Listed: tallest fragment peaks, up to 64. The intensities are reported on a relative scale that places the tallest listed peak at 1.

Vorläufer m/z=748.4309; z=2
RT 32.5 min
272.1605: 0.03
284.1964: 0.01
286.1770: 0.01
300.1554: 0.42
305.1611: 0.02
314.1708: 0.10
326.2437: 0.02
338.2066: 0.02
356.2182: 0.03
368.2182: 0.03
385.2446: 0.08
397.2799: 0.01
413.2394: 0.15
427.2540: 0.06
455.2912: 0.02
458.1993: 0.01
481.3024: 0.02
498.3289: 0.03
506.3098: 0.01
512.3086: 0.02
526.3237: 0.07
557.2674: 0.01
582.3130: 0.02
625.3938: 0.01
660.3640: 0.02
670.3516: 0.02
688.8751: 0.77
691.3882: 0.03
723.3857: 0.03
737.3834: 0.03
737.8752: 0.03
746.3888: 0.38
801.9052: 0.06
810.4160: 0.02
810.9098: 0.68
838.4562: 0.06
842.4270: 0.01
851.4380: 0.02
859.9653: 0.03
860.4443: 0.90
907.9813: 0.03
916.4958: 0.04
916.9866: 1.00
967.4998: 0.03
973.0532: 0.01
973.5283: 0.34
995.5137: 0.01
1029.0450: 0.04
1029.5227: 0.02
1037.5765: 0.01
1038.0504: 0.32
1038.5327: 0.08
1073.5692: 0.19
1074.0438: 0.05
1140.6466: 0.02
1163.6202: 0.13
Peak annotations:
mz,ion
338.2066,b3-H2O
356.2182,b3
1140.6466,y12
Top hit: IELPMALGTVGGPIK, probability 0.60
Probably mixed in: VAEILVENGRPVEFGQALFR [z=3] - b3 300.1554, b4 413.2394, y4 506.3098, b5 526.3237, b6 625.3938, y6 691.3882, y7 838.4562, y8 967.4998, y10 1163.6202

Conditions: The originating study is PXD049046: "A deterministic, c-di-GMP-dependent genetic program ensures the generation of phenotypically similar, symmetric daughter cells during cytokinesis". Material from Myxococcus xanthus was analysed. Sample details: material: cells; treatment: biotin 100 µM and cephalexin 35 µg/ml; time: 4 h; medium: 1% CTT liquid medium; extract: streptavidin enrichment of biotinylated proteins, on-bead tryptic digest. Protein digestion was performed with trypsin. The peptide ions were fragmented by HCD; the mass spectrometer was Orbitrap Exploris 480.